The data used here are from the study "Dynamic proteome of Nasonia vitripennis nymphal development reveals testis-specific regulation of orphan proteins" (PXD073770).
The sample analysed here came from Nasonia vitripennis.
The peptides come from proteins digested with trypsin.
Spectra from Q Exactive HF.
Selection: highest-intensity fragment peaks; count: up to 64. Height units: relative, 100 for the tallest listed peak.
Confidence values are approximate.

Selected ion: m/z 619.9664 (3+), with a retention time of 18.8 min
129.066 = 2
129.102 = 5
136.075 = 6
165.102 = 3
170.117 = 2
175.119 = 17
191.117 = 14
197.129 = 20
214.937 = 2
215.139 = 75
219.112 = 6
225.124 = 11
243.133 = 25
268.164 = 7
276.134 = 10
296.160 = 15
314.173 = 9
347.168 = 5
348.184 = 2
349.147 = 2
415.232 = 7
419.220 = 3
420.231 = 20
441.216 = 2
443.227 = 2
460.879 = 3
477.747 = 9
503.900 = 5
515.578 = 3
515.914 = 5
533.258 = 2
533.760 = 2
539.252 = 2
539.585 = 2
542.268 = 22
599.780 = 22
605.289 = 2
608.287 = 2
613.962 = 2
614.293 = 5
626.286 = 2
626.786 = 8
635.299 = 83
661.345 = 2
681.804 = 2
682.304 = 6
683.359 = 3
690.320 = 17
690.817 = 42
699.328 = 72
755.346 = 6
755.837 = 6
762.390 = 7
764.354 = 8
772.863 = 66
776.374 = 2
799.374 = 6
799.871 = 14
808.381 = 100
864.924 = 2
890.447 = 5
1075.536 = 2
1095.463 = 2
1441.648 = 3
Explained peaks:
y1 175.12
AF-CO internal 191.12
a2 215.14
AF internal 219.11
b2-H2O 225.12
b2 243.13
FQ internal 276.13
b3-H2O 296.16
b3 314.17
AFQ internal 347.17
y6 2+ 420.23
y3 441.22
b4-H2O 443.23
y7 2+ 477.75
y12 3+ 515.58
y12 3+ isotope 515.91
y8-H2O 2+ 533.26
y8-NH3 2+ 533.76
y8 2+ 542.27
y9 2+ 599.78
precursor-H2O 3+ 613.96
precursor-NH3 3+ 614.29
y10-NH3 2+ 626.79
y10 2+ 635.30
y5 683.36
y11-H2O 2+ 690.32
y11-NH3 2+ 690.82
y11 2+ 699.33
y12-NH3 2+ 764.35
y12 2+ 772.86
y13-H2O 2+ 799.37
y13-NH3 2+ 799.87
y13 2+ 808.38
y14 2+ 864.92
Likeliest peptide: ELAFQADEDRKNHER (99%)
PTMs: none; Precursor mass error: +0.4 ppm; Intensity explained: 85%; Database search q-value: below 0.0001; Observed mass: 1856.877 Da; Stretches of unproven order: K11-N12, H13-E14